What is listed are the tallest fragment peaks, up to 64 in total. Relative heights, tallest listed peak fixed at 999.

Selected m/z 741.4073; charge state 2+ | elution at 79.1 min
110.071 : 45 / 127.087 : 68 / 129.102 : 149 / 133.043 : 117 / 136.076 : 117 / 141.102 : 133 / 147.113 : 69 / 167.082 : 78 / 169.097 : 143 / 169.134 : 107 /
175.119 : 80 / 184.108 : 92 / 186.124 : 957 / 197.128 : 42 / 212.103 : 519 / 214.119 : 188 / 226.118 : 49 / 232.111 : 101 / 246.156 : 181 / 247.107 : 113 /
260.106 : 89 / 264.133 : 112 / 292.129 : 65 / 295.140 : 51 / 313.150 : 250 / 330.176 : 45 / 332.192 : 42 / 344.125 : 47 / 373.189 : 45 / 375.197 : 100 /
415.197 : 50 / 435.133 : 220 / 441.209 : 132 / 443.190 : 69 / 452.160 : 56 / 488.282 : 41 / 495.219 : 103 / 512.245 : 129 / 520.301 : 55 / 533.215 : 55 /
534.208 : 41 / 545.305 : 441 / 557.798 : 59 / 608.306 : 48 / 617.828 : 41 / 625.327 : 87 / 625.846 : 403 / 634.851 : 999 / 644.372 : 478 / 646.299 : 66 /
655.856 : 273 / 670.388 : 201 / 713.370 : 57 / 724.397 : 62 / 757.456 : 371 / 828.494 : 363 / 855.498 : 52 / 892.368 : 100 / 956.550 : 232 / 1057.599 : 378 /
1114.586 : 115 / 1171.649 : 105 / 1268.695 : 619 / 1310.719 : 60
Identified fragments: 175.12 is y1, 246.16 is y2, 375.20 is y3, 488.28 is y4, 545.31 is y5, 644.37 is y6, 757.46 is y7, 828.49 is y8, 956.55 is y9, 1057.60 is y10, 1171.65 is y11, 1268.70 is y12, 634.85 is y12^2, 214.12 is b2, 520.30 is y10-18^2, 625.85 is y12-18^2, 186.12 is a2, 169.13 is int(VP-28), 184.11 is int(PN-28), 197.13 is int(VP), 212.10 is int(PN), 295.14 is int(PNT-18), 313.15 is int(PNT), 441.21 is int(PNTQ), 512.25 is int(PNTQA), 625.33 is int(PNTQAI)
What it could be:
1) NVPNTQAIVGLEAR - almost certain
Modified residues: none
Theoretical neutral mass: 1480.7998 Da
Error: +0.2 ppm
Intensity explained: 69%
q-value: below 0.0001
Protein match: Adenine phosphoribosyltransferase (NEMVEDRAFT_v1g193324, A7STC7)
Residues: 62-75
Neutral mass: 1480.800 Da
Stretches of unproven order: N1-V2

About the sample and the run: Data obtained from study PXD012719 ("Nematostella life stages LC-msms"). The sample derives from Nematostella vectensis. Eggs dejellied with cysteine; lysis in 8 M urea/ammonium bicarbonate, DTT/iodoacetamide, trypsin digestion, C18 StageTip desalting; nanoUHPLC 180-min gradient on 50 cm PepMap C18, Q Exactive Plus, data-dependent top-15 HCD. The proteins had been digested by trypsin. Ions fragmented via HCD.